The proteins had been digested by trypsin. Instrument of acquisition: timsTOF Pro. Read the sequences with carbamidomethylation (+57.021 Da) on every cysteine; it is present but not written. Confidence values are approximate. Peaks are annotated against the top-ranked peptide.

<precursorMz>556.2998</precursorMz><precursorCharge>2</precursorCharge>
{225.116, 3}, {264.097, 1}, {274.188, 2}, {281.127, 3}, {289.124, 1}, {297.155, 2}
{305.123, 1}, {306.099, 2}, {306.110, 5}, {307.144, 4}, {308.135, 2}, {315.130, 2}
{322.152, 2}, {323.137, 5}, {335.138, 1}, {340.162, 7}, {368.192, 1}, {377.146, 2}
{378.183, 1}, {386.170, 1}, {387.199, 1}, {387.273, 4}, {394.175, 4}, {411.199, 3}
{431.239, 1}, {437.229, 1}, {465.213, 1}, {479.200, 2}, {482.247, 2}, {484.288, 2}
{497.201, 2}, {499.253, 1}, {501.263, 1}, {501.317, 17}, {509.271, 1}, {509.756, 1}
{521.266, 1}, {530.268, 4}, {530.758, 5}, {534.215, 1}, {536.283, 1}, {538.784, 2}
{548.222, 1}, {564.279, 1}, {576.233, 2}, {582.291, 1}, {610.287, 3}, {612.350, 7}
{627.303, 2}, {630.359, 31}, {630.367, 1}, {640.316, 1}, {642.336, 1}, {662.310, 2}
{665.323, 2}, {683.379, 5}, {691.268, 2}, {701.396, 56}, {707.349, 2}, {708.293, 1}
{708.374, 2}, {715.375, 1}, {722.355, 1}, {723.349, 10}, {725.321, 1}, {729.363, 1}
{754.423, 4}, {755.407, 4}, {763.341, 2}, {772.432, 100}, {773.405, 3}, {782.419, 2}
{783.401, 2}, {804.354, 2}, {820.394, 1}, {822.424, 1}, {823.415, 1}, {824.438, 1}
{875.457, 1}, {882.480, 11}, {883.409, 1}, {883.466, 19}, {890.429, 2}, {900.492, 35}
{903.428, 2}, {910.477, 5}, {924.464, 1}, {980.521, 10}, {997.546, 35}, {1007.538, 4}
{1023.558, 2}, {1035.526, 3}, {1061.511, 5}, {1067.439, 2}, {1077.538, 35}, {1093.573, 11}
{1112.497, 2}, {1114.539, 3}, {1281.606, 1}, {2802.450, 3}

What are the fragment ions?
y2 +VR at 274.188; y3 +I at 387.273; y4 +N at 501.317; y5 +E at 630.359; y6 +A at 701.396; y7 +A at 772.432; y8 +Q at 900.492; y9 +P at 997.546; b3 +NPQ at 340.162; b4 +A at 411.199; b7 +AEN at 725.321; y4-NH3 at 484.288; y5-H2O at 612.350; y6-H2O at 683.379; y7-H2O at 754.423; y7-NH3 at 755.407; y8-H2O at 882.480; y8-NH3 at 883.466; y9-NH3 at 980.521; b3-H2O at 322.152; b3-NH3 at 323.137; b4-NH3 at 394.175; b5-NH3 at 465.213; b7-NH3 at 708.293; b8-H2O at 820.394; PQA internal at 297.155; AEN internal at 315.130; PQAA internal at 368.192; AAEN internal at 386.170

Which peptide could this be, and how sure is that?
#1 NPQAAENIVR (0.99)

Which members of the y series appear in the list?
y2, y3, y4, y5, y6, y7, y8 and y9.

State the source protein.
Uncharacterized protein (EDS130_LOCUS40085, A0A815Q977, Adineta ricciae), residues 685 to 694 (other genes whose proteins hold it: 11).

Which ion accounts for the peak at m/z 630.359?
The identity of the m/z 630.359 peak is y5: the last 5 residues (ENIVR), charge 1+.